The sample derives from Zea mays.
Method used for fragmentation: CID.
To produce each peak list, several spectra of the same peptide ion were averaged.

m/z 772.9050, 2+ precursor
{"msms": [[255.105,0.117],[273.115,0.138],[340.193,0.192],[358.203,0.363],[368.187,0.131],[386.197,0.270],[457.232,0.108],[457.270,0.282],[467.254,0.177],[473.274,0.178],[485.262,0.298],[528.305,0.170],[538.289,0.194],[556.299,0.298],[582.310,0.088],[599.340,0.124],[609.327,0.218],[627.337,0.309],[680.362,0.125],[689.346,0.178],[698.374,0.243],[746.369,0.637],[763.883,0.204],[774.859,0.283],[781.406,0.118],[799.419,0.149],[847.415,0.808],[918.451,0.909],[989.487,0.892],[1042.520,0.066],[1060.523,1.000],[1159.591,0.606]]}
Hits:
1. GGTGIVAAATGTDGQIR	99%
Mods: none
Molecular formula: C63H109N21O24
Theoretical neutral mass: 1543.7954 Da
Stretches of unproven order: G1-G4, T12-D13, G14-R17
Fragment ions: 473.274 [y4] | 689.346 [y6] | 746.369 [y7] | 847.415 [y8] | 918.451 [y9] | 989.487 [y10] | 1060.523 [y11] | 1159.591 [y12] | 273.115 [b4] | 386.197 [b5] | 485.262 [b6] | 556.299 [b7] | 627.337 [b8] | 698.374 [b9] | 799.419 [b10] | 1042.520 [y11-H2O] | 255.105 [b4-H2O] | 368.187 [b5-H2O] | 467.254 [b6-H2O] | 538.289 [b7-H2O] | 609.327 [b8-H2O] | 680.362 [b9-H2O] | 781.406 [b10-H2O] | 358.203 [a5] | 457.270 [a6] | 528.305 [a7] | 599.340 [a8] | 763.883 [prec-H2O^2]